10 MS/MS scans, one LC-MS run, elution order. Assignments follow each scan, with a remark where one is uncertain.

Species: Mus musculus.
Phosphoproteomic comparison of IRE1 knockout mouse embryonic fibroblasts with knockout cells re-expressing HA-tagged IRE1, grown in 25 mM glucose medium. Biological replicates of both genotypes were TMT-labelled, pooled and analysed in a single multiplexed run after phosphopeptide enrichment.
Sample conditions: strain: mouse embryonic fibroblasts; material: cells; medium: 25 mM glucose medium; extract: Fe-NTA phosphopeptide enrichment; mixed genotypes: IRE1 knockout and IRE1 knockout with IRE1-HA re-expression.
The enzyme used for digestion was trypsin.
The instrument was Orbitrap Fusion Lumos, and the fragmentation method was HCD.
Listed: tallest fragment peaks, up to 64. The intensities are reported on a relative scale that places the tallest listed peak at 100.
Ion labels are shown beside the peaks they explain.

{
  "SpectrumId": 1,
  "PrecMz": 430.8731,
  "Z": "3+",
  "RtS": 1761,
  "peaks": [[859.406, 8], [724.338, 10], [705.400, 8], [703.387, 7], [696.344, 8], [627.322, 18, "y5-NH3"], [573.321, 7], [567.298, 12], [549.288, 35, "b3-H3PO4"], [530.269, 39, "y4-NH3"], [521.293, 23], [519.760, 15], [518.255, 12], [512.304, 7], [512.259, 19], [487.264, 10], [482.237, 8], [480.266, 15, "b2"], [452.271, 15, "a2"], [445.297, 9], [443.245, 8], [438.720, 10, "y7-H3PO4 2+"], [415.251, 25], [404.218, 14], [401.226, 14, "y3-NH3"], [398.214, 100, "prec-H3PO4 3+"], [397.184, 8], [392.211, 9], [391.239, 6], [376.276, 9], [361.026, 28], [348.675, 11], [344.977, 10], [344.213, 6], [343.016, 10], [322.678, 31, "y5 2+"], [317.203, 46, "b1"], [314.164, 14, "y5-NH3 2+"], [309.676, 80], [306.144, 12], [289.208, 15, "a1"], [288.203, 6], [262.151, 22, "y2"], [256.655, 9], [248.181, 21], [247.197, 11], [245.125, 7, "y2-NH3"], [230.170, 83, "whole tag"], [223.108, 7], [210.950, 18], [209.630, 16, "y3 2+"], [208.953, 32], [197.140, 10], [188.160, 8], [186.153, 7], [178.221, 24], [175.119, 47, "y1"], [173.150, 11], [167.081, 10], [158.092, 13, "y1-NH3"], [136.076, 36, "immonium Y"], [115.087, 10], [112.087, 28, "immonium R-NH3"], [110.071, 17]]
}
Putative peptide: (tmt)-SYS(ph)PERSR, 99%
Modifications: a TMT 6/10/11-plex tag on the N-terminus and phosphorylation on S3; Theoretical neutral mass: 1289.5968 Da

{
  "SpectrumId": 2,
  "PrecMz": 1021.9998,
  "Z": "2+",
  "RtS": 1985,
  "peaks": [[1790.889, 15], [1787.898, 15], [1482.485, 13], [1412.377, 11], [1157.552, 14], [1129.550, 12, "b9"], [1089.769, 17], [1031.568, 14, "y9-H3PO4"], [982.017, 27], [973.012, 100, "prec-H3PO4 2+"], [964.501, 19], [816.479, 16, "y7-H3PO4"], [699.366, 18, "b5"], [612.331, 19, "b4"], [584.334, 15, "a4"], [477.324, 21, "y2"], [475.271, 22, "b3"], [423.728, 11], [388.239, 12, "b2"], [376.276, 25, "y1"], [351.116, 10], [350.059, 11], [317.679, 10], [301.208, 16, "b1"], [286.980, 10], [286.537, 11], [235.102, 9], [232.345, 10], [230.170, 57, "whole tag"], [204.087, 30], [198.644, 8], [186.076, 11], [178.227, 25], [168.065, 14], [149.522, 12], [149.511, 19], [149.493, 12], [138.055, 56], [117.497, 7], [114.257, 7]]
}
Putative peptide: (tmt)-ASSHSSQSQGGGS(ph)VTK(tmt), 95%
Modifications: a TMT 6/10/11-plex tag on the N-terminus, phosphorylation on S13 and a TMT 6/10/11-plex tag on K16; Theoretical neutral mass: 2041.9836 Da

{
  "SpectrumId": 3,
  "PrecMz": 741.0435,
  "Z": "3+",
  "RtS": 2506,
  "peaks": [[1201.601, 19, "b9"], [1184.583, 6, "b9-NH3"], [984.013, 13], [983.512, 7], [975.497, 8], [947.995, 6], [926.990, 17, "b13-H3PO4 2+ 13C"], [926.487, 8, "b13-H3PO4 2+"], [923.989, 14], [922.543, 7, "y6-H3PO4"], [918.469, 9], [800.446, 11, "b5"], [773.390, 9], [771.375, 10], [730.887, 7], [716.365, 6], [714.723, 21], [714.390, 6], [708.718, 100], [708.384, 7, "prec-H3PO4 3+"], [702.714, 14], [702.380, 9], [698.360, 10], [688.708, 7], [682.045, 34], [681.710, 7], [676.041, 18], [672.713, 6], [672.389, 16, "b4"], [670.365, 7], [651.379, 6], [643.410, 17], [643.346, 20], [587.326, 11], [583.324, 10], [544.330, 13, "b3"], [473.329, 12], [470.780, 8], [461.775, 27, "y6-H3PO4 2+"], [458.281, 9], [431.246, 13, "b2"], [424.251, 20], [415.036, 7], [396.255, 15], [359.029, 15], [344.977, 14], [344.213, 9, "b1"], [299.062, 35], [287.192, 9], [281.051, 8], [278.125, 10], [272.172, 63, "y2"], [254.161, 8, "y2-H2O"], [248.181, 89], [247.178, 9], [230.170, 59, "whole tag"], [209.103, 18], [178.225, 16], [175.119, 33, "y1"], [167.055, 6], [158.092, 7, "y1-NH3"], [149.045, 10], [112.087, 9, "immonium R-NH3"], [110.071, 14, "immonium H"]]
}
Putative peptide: (tmt)-NSLQQTNADHSK(tmt)S(ph)PR, 95%; (tmt)-NSLQQTNADHS(ph)K(tmt)SPR, 5%
Modifications: a TMT 6/10/11-plex tag on the N-terminus, a TMT 6/10/11-plex tag on K12 and phosphorylation on S13; Theoretical neutral mass: 2220.1054 Da

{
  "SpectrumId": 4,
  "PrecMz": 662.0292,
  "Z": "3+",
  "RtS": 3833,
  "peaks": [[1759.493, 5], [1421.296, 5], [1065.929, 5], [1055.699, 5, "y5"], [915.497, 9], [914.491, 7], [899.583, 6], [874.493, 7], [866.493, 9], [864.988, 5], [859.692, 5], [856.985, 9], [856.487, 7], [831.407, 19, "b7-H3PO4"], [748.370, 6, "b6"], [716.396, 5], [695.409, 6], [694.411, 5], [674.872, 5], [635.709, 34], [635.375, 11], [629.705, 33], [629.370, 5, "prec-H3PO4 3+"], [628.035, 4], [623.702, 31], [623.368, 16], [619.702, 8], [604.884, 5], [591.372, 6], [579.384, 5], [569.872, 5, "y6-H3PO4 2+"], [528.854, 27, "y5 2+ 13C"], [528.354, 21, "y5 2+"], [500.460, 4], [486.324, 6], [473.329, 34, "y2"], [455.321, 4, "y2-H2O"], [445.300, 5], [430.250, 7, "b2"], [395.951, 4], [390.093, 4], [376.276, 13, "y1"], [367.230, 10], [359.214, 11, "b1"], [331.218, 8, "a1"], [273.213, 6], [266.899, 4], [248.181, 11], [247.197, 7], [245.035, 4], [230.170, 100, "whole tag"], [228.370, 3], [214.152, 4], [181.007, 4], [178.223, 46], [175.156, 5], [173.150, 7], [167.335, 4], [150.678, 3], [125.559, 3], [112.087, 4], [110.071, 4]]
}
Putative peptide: (tmt)-EASSGST(ph)PQK(tmt)PK(tmt), 98%
Modifications: a TMT 6/10/11-plex tag on the N-terminus, phosphorylation on T7, a TMT 6/10/11-plex tag on K10 and a TMT 6/10/11-plex tag on K12; Theoretical neutral mass: 1983.0647 Da

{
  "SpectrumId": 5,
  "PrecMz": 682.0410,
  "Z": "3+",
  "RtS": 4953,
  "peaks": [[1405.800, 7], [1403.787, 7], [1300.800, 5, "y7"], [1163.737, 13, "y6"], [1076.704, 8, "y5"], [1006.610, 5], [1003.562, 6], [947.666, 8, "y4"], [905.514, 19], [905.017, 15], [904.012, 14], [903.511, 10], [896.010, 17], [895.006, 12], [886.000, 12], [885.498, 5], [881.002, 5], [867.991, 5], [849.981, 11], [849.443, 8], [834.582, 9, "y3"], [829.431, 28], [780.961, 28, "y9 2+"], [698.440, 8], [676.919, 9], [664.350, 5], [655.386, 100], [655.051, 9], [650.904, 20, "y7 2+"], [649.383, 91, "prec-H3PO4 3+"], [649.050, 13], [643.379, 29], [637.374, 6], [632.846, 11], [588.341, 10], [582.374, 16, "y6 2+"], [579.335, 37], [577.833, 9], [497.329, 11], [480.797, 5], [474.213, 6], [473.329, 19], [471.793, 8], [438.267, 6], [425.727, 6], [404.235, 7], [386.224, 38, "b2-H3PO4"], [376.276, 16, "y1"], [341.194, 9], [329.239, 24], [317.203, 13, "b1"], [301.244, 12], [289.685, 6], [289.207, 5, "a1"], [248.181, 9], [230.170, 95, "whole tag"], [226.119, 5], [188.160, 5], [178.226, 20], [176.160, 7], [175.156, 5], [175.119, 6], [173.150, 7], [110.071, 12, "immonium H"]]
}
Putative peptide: (tmt)-SS(ph)PYHSELTK(tmt)K(tmt), 85%; (tmt)-SSPY(ph)HSELTK(tmt)K(tmt), 10%
Modifications: a TMT 6/10/11-plex tag on the N-terminus, phosphorylation on S2, a TMT 6/10/11-plex tag on K10 and a TMT 6/10/11-plex tag on K11; Theoretical neutral mass: 2043.1010 Da

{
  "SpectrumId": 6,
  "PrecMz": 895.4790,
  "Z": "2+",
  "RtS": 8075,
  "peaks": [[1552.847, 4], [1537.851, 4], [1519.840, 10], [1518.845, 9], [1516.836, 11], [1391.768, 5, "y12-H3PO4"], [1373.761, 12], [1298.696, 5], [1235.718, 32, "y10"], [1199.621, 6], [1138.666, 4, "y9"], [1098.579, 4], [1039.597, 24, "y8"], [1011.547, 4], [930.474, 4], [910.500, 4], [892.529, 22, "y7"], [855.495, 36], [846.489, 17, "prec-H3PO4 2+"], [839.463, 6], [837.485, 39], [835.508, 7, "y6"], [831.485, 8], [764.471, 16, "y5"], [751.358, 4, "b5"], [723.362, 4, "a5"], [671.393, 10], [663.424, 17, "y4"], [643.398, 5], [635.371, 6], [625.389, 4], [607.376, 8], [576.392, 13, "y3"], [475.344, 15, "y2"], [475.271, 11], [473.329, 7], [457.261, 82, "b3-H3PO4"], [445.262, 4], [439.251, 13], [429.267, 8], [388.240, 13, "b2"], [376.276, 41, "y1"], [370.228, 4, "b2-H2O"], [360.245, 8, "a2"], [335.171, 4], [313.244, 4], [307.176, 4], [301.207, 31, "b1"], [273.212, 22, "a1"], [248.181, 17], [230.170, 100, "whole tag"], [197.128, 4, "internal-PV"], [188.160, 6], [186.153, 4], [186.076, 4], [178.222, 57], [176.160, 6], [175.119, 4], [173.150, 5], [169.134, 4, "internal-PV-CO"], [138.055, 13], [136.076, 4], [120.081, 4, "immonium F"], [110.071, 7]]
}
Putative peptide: (tmt)-ASS(ph)PVFGATSTVK(tmt), 99%
Modifications: a TMT 6/10/11-plex tag on the N-terminus, phosphorylation on S3 and a TMT 6/10/11-plex tag on K13; Theoretical neutral mass: 1788.9429 Da

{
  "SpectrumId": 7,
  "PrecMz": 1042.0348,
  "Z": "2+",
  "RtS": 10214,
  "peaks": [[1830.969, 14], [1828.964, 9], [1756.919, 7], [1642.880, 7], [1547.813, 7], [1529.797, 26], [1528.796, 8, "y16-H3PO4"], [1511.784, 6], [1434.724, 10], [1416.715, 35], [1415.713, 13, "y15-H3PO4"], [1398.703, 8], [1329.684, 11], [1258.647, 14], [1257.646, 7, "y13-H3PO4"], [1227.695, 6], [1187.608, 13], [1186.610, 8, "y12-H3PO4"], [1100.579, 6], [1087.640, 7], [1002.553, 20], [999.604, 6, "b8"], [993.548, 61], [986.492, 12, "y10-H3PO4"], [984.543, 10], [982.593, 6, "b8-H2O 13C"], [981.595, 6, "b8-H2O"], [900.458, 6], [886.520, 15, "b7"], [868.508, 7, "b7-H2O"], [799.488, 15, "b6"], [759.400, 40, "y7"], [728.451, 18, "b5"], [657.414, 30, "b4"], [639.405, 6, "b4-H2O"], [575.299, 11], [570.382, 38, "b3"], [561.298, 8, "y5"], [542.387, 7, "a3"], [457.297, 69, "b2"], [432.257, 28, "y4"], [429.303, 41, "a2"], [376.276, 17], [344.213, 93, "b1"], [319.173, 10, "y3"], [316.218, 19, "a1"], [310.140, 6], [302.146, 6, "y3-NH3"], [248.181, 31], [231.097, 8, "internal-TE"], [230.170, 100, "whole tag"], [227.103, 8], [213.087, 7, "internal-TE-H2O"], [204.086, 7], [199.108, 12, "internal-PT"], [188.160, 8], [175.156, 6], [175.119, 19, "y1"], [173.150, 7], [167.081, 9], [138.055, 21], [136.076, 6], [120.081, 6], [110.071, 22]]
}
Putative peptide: (tmt)-NIISAASLSAS(ph)PTELGSR, 85%; (tmt)-NIISAASLS(ph)ASPTELGSR, 15%
Modifications: a TMT 6/10/11-plex tag on the N-terminus and phosphorylation on S11; Theoretical neutral mass: 2082.0561 Da

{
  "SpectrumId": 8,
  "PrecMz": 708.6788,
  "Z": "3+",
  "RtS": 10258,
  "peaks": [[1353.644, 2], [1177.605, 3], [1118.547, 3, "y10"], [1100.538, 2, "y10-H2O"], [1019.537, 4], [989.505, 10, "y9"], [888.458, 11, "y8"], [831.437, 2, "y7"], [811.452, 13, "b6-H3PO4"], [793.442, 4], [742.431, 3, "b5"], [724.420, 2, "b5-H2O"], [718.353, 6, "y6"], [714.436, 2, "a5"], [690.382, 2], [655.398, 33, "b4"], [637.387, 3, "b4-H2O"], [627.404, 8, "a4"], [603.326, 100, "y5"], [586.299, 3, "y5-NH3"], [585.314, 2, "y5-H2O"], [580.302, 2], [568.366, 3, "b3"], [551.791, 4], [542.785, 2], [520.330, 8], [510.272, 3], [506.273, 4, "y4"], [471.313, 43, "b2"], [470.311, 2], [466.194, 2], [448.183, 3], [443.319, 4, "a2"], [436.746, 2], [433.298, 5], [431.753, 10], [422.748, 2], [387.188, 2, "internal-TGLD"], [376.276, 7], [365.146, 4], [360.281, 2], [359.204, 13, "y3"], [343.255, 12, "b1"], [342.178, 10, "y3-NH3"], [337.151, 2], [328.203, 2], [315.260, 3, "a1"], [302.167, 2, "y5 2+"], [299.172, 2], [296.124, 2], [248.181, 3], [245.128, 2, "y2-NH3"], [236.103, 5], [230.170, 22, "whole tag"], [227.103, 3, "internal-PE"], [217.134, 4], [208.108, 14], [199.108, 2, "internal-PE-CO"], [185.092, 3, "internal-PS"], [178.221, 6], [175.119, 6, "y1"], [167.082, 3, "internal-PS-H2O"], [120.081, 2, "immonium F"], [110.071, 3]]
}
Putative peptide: (tmt)-LQPSSS(ph)PETGLDPFPSR, 98%
Modifications: a TMT 6/10/11-plex tag on the N-terminus and phosphorylation on S6; Theoretical neutral mass: 2123.0139 Da

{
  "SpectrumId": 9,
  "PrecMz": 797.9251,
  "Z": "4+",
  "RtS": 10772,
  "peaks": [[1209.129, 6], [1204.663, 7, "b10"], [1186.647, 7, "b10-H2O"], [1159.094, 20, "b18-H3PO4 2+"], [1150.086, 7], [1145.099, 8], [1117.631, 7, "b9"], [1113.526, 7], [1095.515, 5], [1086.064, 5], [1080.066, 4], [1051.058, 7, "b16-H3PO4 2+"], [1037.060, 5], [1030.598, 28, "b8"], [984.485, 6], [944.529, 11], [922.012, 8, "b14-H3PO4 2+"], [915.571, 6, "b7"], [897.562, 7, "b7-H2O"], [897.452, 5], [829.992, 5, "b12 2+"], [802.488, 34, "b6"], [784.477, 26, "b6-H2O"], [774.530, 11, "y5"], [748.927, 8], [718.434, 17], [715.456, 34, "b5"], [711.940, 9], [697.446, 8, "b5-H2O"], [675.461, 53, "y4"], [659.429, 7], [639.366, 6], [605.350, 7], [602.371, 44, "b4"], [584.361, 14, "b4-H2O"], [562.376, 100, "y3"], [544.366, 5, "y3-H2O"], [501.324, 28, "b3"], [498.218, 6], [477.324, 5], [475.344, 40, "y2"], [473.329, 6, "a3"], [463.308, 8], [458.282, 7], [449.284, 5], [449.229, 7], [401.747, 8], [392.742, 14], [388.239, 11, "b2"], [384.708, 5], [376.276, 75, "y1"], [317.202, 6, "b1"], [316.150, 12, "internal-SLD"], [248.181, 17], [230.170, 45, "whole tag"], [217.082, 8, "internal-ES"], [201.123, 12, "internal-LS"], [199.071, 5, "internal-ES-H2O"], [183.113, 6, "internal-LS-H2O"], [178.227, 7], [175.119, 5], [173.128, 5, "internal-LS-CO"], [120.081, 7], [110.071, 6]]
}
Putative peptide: (tmt)-SALTLSLDSSPK(tmt)S(ph)DEESEVISVK(tmt), 75%; (tmt)-SALTLSLDSS(ph)PK(tmt)SDEESEVISVK(tmt), 15%; (tmt)-SALTLSLDSSPK(tmt)SDEES(ph)EVISVK(tmt), 5%

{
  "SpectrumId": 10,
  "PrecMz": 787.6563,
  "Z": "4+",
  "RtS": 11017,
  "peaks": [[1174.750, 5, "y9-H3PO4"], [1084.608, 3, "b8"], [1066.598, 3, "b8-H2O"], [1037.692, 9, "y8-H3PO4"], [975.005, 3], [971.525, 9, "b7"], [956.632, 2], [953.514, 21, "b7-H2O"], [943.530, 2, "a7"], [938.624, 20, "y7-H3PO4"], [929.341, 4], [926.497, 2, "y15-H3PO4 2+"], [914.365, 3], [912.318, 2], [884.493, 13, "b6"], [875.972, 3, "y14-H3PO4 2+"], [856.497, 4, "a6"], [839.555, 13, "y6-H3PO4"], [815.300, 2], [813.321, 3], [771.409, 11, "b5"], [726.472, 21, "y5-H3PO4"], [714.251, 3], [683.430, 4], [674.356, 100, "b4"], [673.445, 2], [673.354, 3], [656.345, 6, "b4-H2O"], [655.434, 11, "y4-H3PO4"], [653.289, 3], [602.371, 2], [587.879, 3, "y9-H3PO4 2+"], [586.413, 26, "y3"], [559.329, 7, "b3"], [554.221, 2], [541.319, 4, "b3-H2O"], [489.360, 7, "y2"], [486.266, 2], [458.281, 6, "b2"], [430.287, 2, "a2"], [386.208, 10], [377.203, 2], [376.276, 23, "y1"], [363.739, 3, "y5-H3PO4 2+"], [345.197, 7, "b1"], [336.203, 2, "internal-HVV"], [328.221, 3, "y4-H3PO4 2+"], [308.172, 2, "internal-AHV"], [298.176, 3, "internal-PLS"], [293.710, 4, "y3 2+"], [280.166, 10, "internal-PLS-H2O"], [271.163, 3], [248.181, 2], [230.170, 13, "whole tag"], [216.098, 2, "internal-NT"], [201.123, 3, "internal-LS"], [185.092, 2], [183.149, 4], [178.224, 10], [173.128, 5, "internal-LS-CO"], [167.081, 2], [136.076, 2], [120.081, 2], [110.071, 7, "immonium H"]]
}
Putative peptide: (tmt)-DITDPLSLNTC(cam)TDEAHVVLAS(ph)PLK(tmt), 99%
Modifications: a TMT 6/10/11-plex tag on the N-terminus, carbamidomethylation on C11, phosphorylation on S21 and a TMT 6/10/11-plex tag on K24; Theoretical neutral mass: 3146.5976 Da